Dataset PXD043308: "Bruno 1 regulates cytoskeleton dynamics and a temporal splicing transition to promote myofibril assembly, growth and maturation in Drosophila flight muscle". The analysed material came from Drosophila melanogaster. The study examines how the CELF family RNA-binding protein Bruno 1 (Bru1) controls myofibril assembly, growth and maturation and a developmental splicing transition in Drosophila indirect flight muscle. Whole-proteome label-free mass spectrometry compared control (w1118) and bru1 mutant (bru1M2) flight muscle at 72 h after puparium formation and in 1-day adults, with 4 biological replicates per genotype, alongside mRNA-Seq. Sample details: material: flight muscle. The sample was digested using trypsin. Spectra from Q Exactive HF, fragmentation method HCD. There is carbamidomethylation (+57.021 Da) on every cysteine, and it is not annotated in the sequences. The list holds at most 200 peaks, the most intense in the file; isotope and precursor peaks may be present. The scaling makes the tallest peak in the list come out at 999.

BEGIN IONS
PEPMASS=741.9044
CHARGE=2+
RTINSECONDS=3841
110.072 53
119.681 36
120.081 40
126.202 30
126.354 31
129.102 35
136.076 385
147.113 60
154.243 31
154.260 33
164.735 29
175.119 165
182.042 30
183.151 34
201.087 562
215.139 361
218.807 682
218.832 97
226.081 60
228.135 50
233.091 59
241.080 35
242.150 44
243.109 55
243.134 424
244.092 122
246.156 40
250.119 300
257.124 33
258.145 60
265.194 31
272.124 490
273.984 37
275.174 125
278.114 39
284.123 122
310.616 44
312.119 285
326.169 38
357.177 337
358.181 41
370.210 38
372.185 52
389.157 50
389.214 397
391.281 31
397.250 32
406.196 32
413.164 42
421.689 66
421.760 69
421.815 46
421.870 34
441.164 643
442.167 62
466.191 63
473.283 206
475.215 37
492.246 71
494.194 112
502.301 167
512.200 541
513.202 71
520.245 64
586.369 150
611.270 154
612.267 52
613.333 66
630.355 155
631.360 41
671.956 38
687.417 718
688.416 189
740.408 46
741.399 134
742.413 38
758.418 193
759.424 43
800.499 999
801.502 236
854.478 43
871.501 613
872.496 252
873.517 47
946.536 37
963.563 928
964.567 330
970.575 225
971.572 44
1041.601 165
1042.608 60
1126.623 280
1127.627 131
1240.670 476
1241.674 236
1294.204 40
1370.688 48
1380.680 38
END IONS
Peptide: IENYYLTLNLAR
Assignment confidence: 99%
Modifications: none | Theoretical neutral mass: 1481.7878 Da | Share of listed intensity explained: 47% | Cleavages seen: 9 of 11 | Precursor neutral mass: 1481.794 Da | Order not fixed by the main ion series: I1-E2, N9-L10
Explained peaks: 136.076: Y immonium, 175.119: y1, 215.139: a2, 226.081: int(EN-H2O), 228.135: int(LN), 243.134: b2, 244.092: int(EN), 246.156: y2, 250.119: int(NY-CO), 278.114: int(NY), 357.177: b3, 358.181: b3 13C, 473.283: y4, 492.246: a4, 520.245: b4, 586.369: y5, 687.417: y6, 688.416: y6 13C, 800.499: y7, 801.502: y7 13C, 946.536: y8-NH3, 963.563: y8, 964.567: y8 13C, 1126.623: y9, 1127.627: y9 13C, 1240.670: y10, 1241.674: y10 13C